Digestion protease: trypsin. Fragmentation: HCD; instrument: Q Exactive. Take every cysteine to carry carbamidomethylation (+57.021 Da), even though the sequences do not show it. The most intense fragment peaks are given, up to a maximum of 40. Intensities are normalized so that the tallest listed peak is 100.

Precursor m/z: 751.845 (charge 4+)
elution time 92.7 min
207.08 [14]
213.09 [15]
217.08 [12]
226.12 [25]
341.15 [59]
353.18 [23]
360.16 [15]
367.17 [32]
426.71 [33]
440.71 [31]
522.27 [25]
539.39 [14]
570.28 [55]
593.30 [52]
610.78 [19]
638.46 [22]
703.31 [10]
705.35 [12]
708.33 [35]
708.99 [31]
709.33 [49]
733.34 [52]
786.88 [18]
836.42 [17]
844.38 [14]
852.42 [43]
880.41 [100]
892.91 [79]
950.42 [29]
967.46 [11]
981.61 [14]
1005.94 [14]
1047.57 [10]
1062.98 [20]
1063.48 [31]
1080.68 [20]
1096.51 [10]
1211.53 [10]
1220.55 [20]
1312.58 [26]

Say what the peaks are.
522.27: y4; 593.30: y5; 708.33: y6; 836.42: y7; 967.46: y8; 1096.51: y9; 1211.53: y10; 1312.58: y11; 786.88: y13 2+; 844.38: y14 2+; 892.91: y15 2+; 950.42: y16 2+; 1062.98: y18 2+; 708.99: y18 3+; 570.28: b4; 733.34: b5; 367.17: b5 2+; 880.41: b6; 440.71: b6 2+; 1220.55: b9; 610.78: b9 2+; 1005.94: y17-NH3 2+; 705.35: a5; 852.42: a6; 213.09: DP internal; 217.08: TD internal; 226.12: PQ internal; 341.15: PQD internal; 360.16: PDF internal; 709.33: y18 3+ 13C; 1063.48: y18 2+ 13C

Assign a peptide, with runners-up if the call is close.
1. FREHYFPQDPDFITDEMKDAPSYR: 0.99

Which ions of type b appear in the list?
b4, b5, b6 and b9.